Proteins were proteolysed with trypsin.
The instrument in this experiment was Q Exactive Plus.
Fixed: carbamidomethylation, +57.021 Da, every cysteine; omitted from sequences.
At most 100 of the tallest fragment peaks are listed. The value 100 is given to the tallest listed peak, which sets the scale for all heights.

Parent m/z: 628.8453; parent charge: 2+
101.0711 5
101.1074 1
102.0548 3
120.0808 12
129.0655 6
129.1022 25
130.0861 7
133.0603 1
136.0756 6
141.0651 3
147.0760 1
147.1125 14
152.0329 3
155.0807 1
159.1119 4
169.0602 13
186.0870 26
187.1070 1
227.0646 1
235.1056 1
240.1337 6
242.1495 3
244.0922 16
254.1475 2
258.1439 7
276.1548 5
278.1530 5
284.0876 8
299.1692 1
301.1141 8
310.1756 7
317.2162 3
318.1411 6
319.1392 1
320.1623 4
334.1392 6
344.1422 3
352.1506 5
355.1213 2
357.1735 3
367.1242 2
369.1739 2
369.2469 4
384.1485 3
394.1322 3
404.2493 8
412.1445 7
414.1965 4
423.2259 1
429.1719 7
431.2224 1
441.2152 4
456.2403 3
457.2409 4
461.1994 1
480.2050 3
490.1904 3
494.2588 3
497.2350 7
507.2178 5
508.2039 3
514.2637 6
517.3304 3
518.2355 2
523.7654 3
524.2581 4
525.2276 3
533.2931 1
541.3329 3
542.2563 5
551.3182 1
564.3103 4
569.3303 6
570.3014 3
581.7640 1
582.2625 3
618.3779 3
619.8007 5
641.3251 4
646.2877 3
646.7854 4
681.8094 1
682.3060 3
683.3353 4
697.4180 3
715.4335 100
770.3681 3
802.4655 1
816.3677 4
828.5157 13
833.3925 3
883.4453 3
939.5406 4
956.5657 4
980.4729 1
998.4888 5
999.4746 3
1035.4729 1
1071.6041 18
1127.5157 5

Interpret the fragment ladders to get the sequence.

At charge 2+, a precursor m/z of 628.8453 gives a neutral mass of 1255.676 Da.

y fragments, read from the C-terminus, starting with one water and one proton (19.018):
y1 147.1125: +128.0947 = K
y3 317.2162: +170.1037 = possibly A + V, or G + L/I (order not shown)
y4 404.2493: +87.0331 = S
y5 517.3304: +113.0811 = L/I
y6 618.3779: +101.0475 = T
y7 715.4335: +97.0556 = P
y8 828.5157: +113.0822 = L/I
y9 956.5657: +128.0500 = Q
y10 1071.6041: +115.0384 = D
Remainder from the last y ion to MH+: 185.08 = possibly A + N, or G + Q (order not shown)

The b series is read from the N-terminus and starts from a proton (1.007):
b2 186.0870: +185.0797 = possibly A + N, or G + Q (order not shown)
b3 301.1141: +115.0271 = D
b4 429.1719: +128.0578 = Q
b5 542.2563: +113.0844 = L/I

These singly charged ions give only part of the sequence: [gap 185.0797]DQLPTLS[gap 170.1037]K. Mass does not tell L from I, so L stands for either.

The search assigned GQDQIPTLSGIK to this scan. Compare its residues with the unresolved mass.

185.0797 Da is GQ, whose residues add up to 185.080.
170.1037 Da is GI, whose residues add up to 170.106.
The whole peptide comes to 1255.677 Da, against 1255.676 measured.

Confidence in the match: very strong, 99%
Ion assignments:
715.4335  y7
186.0870  b2
129.1022  y1-H2O
1071.6041  y10
244.0922  QD internal
147.1125  y1
169.0602  b2-NH3
828.5157  y8
301.1141  b3
404.2493  y4
284.0876  b3-NH3
130.0861  y1-NH3
412.1445  b4-NH3
429.1719  b4
569.3303  PTLSGI internal
514.2637  a5
101.0711  Imm-Q
542.2563  b5
956.5657  y9
939.5406  y9-NH3
517.3304  y5
357.1735  DQI internal
618.3779  y6
525.2276  b5-NH3
697.4180  y7-H2O
242.1495  QI internal
317.2162  y3
101.1074  Imm-K
980.4729  b10-NH3
Probably co-isolated: KEDLEFAFEK, 2+, precursor 628.31. Ions: b2 258.1439, y2 276.1548, y3 423.2259, y4 494.2588, y5 641.3251, y6 770.3681, y9 1127.5157